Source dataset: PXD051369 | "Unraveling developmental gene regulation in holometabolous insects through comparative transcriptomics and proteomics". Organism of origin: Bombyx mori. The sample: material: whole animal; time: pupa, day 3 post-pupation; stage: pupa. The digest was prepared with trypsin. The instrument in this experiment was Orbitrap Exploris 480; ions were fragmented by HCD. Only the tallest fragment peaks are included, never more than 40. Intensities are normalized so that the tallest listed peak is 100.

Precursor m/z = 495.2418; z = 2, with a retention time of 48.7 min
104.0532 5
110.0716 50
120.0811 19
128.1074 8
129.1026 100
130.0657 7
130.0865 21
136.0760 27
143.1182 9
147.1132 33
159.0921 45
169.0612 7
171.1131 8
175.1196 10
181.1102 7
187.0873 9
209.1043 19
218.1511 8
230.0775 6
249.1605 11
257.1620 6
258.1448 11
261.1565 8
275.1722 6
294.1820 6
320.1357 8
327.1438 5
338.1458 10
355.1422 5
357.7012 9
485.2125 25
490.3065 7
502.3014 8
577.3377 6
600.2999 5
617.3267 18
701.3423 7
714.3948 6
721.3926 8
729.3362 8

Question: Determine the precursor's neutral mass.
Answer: Take the m/z, subtract 1.00728, multiply what remains by 2, and you get 988.469 Da.

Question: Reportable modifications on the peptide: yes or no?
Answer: None to report.

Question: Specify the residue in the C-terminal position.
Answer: That is lysine (K).

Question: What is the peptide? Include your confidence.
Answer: EGWDNLQK
Assignment confidence: 0.90
Other candidates: HAEFPFKN (0.10)
More than one peptide fits the precursor and some of the fragments.

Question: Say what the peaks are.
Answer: 147.1132 y1 +K; 275.1722 y2 +Q; 502.3014 y4 +NL; 617.3267 y5 +D; 129.1026 y1-H2O; 130.0865 y1-NH3; 257.1620 y2-H2O; 258.1448 y2-NH3; 600.2999 y5-NH3; 169.0612 b2-H2O; 355.1422 b3-H2O; 159.0921 Imm-W

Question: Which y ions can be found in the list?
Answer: y1, y2, y4 and y5.

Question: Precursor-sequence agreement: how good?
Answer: Calc. m/z 495.2380, error +7.7 ppm.

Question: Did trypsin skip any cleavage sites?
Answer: There are none.